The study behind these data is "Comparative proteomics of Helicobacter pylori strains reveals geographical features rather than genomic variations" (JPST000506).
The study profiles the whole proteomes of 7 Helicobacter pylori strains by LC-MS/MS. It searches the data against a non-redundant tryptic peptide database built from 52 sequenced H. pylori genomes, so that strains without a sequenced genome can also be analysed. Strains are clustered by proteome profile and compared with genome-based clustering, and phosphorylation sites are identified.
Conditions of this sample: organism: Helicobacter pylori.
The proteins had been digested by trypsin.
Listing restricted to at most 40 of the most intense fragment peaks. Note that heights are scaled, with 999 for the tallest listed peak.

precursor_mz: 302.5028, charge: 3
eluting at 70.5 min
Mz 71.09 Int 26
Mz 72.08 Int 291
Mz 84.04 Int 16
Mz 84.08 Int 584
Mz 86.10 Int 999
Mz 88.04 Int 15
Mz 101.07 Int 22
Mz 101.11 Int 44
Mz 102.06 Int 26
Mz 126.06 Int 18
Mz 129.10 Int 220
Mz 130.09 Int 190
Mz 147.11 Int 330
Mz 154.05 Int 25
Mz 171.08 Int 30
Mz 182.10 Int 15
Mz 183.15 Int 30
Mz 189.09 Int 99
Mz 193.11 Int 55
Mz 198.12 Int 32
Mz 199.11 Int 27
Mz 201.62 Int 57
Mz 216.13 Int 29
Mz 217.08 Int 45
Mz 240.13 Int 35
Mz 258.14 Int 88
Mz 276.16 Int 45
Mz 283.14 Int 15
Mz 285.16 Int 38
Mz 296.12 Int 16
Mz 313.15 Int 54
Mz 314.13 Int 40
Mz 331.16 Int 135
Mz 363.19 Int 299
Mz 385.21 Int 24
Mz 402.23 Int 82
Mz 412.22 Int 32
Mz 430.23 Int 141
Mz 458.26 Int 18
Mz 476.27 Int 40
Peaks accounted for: y1+ +K = 147.11 | y2+ +E = 276.16 | y3+ +S = 363.19 | y3++ = 182.10 | y4+ +L = 476.27 | b2+ +KS = 216.13 | b3+ +D = 331.16 | b4+ +V = 430.23 | y1-H2O+ = 129.10 | y1-NH3+ = 130.09 | y2-H2O+ = 258.14 | y4-H2O+ = 458.26 | b2-H2O+ = 198.12 | b2-NH3+ = 199.11 | b3-H2O+ = 313.15 | b3-NH3+ = 314.13 | b4-H2O+ = 412.22 | a1+ = 101.11 | a4+ = 402.23 | internal SE-CO = 189.09 | internal SE = 217.08 | immonium V = 72.08 | immonium E-H2O = 84.04 | immonium K-NH3 = 84.08 | immonium L/I = 86.10 | immonium D = 88.04 | immonium E = 102.06
Matches:
1. KSDVLSEK	confident
Mods: none; Chemical formula: C38H68N10O15; Theoretical neutral mass: 904.4866 Da; Intensity explained: 91%; Cleavages seen: 6 of 7; Residues whose order the peaks leave open: K1-S2